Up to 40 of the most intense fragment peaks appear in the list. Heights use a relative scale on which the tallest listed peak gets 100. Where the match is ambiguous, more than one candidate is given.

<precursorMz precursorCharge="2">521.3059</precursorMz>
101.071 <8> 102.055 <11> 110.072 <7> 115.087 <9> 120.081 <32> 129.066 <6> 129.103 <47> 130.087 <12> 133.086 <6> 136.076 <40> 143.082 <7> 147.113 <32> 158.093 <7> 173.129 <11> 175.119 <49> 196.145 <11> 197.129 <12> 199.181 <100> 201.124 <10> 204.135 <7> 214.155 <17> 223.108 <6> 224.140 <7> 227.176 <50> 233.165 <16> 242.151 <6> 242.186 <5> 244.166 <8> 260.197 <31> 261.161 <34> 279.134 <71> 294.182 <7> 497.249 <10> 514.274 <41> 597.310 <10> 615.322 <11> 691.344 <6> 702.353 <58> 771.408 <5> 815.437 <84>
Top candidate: LIISTPNQR
Reliability: secure, 99%
Other contenders: -
Monoisotopic mass: 1040.5978 Da
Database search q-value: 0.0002
From protein: Histone-lysine N-methyltransferase NSD3 (NSD3, Q9BZ95)
Location: 543-551
Observed mass: 1040.597 Da
Explained peaks:
mz,ion
101.071,imm Q
158.093,y_1-NH3+
173.129,internal IS-CO
175.119,y_1+
199.181,a_2+
201.124,internal IS
227.176,b_2+
497.249,y_4-NH3+
514.274,y_4+
597.310,y_5-H2O+
615.322,y_5+
702.353,y_6+
815.437,y_7+

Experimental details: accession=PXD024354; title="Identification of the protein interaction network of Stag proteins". The sample analysed here came from Homo sapiens. The study maps chromatin-bound STAG1 (SA1) interaction partners in HCT116 cells with and without acute auxin-induced RAD21 (cohesin) degradation. SA1 immunoprecipitations from untreated, auxin-treated, control siRNA and SA1 siRNA cells, plus IgG mock pulldowns, were compared by label-free quantification in three biological replicates. Sample conditions: strain: HCT116 RAD21-mAID-mClover OsTIR1; material: chromatin-bound protein immunoprecipitate. The digesting enzyme was trypsin. MS used: Q Exactive. Processing: isotope clusters collapsed and converted to charge 1; other peaks left as measured.